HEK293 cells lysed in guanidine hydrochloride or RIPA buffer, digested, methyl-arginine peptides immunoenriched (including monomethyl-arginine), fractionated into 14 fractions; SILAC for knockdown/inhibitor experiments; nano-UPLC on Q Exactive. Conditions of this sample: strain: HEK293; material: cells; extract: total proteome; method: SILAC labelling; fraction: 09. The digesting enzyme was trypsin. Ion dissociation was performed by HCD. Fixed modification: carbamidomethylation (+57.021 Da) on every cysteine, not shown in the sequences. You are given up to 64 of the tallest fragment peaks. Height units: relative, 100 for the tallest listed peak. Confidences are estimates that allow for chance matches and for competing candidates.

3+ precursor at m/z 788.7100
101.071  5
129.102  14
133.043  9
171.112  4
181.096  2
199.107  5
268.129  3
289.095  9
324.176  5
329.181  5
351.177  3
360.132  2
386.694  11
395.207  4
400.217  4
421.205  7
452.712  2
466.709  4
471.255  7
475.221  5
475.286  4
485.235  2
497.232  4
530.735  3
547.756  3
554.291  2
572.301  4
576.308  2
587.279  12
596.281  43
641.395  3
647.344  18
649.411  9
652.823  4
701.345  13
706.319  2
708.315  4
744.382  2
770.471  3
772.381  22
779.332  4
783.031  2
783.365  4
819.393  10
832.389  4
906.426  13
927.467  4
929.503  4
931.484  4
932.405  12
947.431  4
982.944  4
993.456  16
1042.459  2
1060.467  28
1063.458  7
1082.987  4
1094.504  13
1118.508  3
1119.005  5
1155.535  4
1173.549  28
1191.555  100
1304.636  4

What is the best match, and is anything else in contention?
KAEAATEACQLPTSSGDAGRESK - 90%

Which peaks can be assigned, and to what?
576.308 = y5, 647.344 = y6, 324.176 = y6^2+, 819.393 = y8, 906.426 = y9, 993.456 = y10, 497.232 = y10^2+, 1094.504 = y11, 547.756 = y11^2+, 1191.555 = y12, 596.281 = y12^2+, 1304.636 = y13, 652.823 = y13^2+, 832.389 = y16^2+, 947.431 = y18^2+, 982.944 = y19^2+, 1082.987 = y21^2+, 1118.508 = y22^2+, 329.181 = b3, 400.217 = b4, 471.255 = b5, 572.301 = b6, 701.345 = b7, 351.177 = b7^2+, 772.381 = b8, 386.694 = b8^2+, 932.405 = b9, 466.709 = b9^2+, 1060.467 = b10, 530.735 = b10^2+, 1173.549 = b11, 587.279 = b11^2+, 129.102 = y1-H2O, 554.291 = b6-H2O, 1042.459 = b10-H2O, 1155.535 = b11-H2O, 744.382 = a8, 783.031 = parent-NH3^3+, 171.112 = internal-PT-CO, 181.096 = internal-PT-H2O, 199.107 = internal-PT, 289.095 = internal-CQ, 360.132 = internal-ACQ, 101.071 = Imm-Q, 133.043 = Imm-C(cam), 783.365 = parent-NH3^3+ iso1, 1119.005 = y22^2+ iso1

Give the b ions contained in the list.
b3, b4, b5, b6, b7, b8, b9, b10 and b11.

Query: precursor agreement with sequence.
The calculated m/z comes out at 788.7080, for an error of +2.5 ppm.